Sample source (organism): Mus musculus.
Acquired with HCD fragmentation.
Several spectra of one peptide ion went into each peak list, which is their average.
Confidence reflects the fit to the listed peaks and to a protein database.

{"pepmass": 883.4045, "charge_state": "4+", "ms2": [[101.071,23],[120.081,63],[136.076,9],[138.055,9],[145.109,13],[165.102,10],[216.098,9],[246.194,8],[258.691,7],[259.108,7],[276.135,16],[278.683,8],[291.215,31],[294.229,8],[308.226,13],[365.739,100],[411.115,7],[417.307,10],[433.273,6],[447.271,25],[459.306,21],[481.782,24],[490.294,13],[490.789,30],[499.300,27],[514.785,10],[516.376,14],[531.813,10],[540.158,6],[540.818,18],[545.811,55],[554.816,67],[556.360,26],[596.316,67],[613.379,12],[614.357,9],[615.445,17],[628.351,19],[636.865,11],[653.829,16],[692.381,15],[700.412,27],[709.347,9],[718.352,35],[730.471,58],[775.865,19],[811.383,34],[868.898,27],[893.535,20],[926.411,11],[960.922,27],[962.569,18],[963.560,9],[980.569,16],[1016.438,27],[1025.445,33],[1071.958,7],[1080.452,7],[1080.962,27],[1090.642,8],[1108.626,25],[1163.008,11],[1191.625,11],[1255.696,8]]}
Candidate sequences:
1. (+144.10)-K(+144.10)VVDYSQFQES(+79.97)DDADEDYGRDSGPPAK(+144.10) (secure, 99%)
Mods: an iTRAQ 4-plex tag on the N-terminus, an iTRAQ 4-plex tag on K1, phosphorylation on S11 and an iTRAQ 4-plex tag on K27
Formula: C140[13C]9H225N37[15N]3O57P
Protein: Nuclear ubiquitous casein and cyclin-dependent kinase substrate 1 (Nucks1, Q80XU3)
Taxon: Mus musculus
Order not fixed by the main ion series: E10-S11, G19-D21, P25-A26
Peak identities:
immonium Q 101.071
immonium F 120.081
immonium Y 136.076
tag ion 145.109
internal SQ 216.098
b(2)++ 258.691
internal QF 276.135
y(4)++ 278.683
y(1) 291.215
b(3)++ 308.226
b(4)++ 365.739
b(1) 417.307
b(5)++ 447.271
y(3) 459.306
b(6)-H2O++ 481.782
b(6)++ 490.789
y(9)++ 514.785
b(2) 516.376
b(7)-H2O++ 545.811
b(7)++ 554.816
y(4) 556.360
y(10)++ 596.316
y(5) 613.379
b(3) 615.445
b(8)++ 628.351
y(11)++ 653.829
b(9)++ 692.381
y(6) 700.412
y(12)-H2O++ 709.347
y(12)++ 718.352
b(4) 730.471
y(13)++ 775.865
y(14)++ 811.383
y(15)++ 868.898
b(5) 893.535
y(16)++ 926.411
y(17)-H3PO4++ 960.922
b(6) 980.569
y(18)-H3PO4++ 1025.445
b(7) 1108.626
y(20)-H3PO4++ 1163.008
y(10) 1191.625
b(8) 1255.696